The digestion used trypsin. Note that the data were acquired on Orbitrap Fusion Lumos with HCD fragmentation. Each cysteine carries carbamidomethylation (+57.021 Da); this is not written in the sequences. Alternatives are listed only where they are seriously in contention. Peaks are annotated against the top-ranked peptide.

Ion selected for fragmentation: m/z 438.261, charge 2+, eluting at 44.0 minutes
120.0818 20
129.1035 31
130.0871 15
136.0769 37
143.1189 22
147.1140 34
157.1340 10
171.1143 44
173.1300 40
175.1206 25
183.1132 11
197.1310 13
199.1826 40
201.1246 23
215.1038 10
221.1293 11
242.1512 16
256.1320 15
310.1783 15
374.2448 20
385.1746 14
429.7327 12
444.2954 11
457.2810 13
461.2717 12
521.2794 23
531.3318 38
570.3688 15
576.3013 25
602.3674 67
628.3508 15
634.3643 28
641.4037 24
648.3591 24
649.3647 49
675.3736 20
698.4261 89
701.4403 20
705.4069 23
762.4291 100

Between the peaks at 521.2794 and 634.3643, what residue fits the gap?
Here the gap is 113.0849, a match for leucine or isoleucine (L/I) with its residue mass of 113.0841.

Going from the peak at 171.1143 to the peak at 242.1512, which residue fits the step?
The gap is 71.0369, which matches alanine (A), residue mass 71.0371.

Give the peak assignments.
mz,ion
129.1035,y1-H2O
130.0871,y1-NH3
143.1189,a2
147.1140,y1
171.1143,b2
242.1512,b3
374.2448,y3
457.2810,y4-CH4SO
521.2794,y4
570.3688,y5-CH4SO
634.3643,y5
641.4037,y6-CH4SO
698.4261,y7-CH4SO
705.4069,y6
762.4291,y7

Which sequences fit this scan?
{"LGALM[Oxidation]NLK": "confident"}

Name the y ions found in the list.
y1, y3, y4, y5, y6 and y7.

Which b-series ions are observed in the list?
b2 and b3.